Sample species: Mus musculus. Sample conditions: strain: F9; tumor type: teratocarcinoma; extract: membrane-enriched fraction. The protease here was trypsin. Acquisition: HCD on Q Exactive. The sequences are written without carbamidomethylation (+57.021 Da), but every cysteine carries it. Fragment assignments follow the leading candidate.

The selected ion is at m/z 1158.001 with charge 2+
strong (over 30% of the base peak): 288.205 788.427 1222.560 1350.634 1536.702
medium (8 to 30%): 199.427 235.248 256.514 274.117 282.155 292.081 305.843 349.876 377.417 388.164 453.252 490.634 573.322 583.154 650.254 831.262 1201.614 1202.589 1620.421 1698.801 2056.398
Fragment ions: [(288.205, "y2 +IR"), (788.427, "y7"), (1222.560, "y11"), (1350.634, "y13 +GA"), (1536.702, "y14 +W"), (292.081, "b2 +MC"), (650.254, "b5 +INM"), (388.164, "CIN internal")]
Proposed peptide: MCINMEWGAFGDDGTLNDIR, probable, 90%
Elemental formula: C97H147N27O33S3
Monoisotopic mass: 2313.9817 Da
Matched intensity: 53%
Bond coverage: 7 of 19
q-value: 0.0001
From protein: Hexokinase-2 (Hk2, O08528)
Taxon: Mus musculus
Order not fixed by the main ion series: M1-C2, I3-M5, G8-A9, F10-D13, G14-D18, I19-R20